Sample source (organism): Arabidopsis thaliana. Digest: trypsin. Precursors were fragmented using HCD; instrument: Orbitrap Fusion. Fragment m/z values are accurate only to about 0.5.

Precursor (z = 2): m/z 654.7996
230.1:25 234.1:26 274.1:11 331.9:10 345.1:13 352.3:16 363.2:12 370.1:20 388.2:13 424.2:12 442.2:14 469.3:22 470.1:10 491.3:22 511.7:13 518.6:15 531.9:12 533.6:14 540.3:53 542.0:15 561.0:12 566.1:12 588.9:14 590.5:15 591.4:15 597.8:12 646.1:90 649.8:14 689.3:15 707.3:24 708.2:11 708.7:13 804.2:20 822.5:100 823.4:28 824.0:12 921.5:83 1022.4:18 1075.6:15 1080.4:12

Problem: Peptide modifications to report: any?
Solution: None to report.

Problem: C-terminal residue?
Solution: Residue: lysine (K).

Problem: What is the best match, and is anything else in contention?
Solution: GGDGTVDTDKESK
P(correct): 99%
Not ruled out: -

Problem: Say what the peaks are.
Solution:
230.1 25 b3+
234.1 26 y2+
274.1 11 ?
331.9 10 ?
345.1 13 ?
352.3 16 ?
363.2 12 y3+
370.1 20 b5-H2O+
388.2 13 b5+
424.2 12 ?
442.2 14 ?
469.3 22 b6-H2O+
470.1 10 ?
491.3 22 y4+
511.7 13 y9++
518.6 15 ?
531.9 12 ?
533.6 14 ?
540.3 53 y10++
542.0 15 ?
561.0 12 ?
566.1 12 ?
588.9 14 ?
590.5 15 ?
591.4 15 ?
597.8 12 y11++
646.1 90 prec-H2O++
649.8 14 ?
689.3 15 y6-H2O+
707.3 24 y6+
708.2 11 y6+ iso1
708.7 13 ?
804.2 20 ?
822.5 100 y7+
823.4 28 y7+ iso1
824.0 12 ?
921.5 83 y8+
1022.4 18 y9+
1075.6 15 b11+
1080.4 12 ?

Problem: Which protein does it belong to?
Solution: Coatomer subunit gamma (At4g34450, Q0WW26), residues 541 to 553.